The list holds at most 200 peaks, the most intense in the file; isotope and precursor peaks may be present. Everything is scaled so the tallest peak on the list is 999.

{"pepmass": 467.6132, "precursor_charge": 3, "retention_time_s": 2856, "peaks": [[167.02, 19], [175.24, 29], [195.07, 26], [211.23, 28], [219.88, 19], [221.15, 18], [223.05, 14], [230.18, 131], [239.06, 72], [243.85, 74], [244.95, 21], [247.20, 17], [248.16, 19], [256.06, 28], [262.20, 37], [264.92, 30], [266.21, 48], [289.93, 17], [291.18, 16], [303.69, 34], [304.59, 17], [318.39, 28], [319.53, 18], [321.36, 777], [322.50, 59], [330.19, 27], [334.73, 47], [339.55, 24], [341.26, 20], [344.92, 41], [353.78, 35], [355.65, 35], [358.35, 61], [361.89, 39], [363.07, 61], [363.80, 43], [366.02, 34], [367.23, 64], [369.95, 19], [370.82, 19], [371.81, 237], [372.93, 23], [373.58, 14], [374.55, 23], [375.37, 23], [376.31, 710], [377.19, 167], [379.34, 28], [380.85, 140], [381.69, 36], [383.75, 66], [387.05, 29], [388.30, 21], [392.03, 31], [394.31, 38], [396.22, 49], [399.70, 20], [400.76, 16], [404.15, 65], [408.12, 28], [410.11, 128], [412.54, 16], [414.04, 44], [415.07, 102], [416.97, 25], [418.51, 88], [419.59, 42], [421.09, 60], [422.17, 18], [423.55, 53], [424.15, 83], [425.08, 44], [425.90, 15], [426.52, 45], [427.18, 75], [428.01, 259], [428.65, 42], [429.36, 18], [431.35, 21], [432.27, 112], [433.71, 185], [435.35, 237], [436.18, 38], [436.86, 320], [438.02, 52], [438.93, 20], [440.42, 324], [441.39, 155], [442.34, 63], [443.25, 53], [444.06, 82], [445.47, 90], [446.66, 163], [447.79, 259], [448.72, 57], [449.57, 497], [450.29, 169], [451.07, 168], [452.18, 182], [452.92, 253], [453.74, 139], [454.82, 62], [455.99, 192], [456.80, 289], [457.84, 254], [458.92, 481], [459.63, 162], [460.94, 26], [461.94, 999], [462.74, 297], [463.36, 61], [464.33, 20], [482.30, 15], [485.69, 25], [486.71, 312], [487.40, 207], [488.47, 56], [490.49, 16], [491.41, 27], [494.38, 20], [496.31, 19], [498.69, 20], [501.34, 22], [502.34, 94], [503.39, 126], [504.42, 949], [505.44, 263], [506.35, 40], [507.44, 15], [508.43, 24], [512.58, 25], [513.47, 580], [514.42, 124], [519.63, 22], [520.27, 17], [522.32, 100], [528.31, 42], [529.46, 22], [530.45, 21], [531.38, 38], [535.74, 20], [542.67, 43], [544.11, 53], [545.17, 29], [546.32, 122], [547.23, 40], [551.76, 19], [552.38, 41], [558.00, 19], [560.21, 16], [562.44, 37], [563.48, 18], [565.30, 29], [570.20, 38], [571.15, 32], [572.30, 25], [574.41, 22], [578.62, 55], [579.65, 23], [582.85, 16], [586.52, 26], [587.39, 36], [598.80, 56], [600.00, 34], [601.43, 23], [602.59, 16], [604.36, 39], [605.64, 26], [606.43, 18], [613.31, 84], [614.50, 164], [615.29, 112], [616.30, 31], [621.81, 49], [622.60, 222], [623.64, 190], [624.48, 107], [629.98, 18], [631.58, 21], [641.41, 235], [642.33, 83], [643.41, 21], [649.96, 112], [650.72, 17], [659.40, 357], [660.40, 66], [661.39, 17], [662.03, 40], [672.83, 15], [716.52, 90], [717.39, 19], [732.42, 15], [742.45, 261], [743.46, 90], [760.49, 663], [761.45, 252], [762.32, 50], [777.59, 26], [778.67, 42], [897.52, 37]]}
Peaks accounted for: y1 376.31; y2 504.42; y3 641.41; y4 742.45; y7++ 522.32; b3 546.32; b4 659.40; b5 760.49; b5++ 380.85; b6 897.52; b6++ 449.57; b7++ 513.47; b6-H2O++ 440.42; b4-H2O++ or y3++ 321.36; y4++ or b5-H2O++ 371.81; precursor-H2O+++ 461.94; y1 13C 377.19; y2 13C 505.44; b3 13C 547.23; y3 13C 642.33; b4 13C 660.40; y4 13C 743.46; b5 13C 761.45
Proposed peptide: (tmt)-QSTITHQK(tmt)
Posterior probability: 99%
Other possibilities: none in contention
Modifications: a TMT 6/10/11-plex tag on the N-terminus and a TMT 6/10/11-plex tag on K8; Theoretical neutral mass: 1399.8189 Da; Mass error: -0.8 ppm; Share of listed intensity explained: 41%; Protein match: Unconventional myosin-X (MYO10, Q9HD67); Organism: Homo sapiens; Neutral mass: 1399.818 Da; Residues whose order the peaks leave open: S2-T3

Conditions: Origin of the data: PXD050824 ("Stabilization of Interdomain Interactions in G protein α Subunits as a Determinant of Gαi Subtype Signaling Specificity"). In terms of species, the sample is from Homo sapiens. Digestion of the proteins employed trypsin. Instrument used: Orbitrap Fusion. Fragmentation used: CID. Expect fragment mass errors of up to 0.5 m/z.